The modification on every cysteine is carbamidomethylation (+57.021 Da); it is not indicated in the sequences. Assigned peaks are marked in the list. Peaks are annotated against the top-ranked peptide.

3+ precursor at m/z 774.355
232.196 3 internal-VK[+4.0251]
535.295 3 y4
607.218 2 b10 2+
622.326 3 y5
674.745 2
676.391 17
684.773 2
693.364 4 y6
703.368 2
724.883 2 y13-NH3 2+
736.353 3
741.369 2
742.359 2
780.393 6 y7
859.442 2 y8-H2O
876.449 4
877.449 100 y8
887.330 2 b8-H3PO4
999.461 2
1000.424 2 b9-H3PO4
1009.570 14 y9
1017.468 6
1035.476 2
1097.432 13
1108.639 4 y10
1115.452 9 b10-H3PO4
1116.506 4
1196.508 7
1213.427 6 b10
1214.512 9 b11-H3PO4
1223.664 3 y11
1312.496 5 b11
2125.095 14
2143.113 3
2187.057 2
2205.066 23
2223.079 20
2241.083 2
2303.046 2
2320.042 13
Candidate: S[+79.9663]R[+6.0201]SGSS[+79.9663]QELDVK[+4.0251]PSASPQER[+6.0201]
Probability correct: 20%
Other candidates: S[+79.9663]R[+6.0201]SGS[+79.9663]SQELDVK[+4.0251]PSASPQER[+6.0201] 20%; S[+79.9663]R[+6.0201]S[+79.9663]GSSQELDVK[+4.0251]PSASPQER[+6.0201] 15%; SR[+6.0201]S[+79.9663]GSS[+79.9663]QELDVK[+4.0251]PSASPQER[+6.0201] 10%
Neutral mass: 2320.043 Da

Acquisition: The specimen is from Homo sapiens. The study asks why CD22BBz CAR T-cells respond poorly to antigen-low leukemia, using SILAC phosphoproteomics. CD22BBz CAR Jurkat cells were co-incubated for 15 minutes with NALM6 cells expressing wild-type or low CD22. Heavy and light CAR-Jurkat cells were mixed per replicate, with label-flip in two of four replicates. The proteins were cleaved with trypsin. Instrument of acquisition: Q Exactive HF-X. Fragment peaks have been charge-reduced to 1+ wherever their charge could be determined.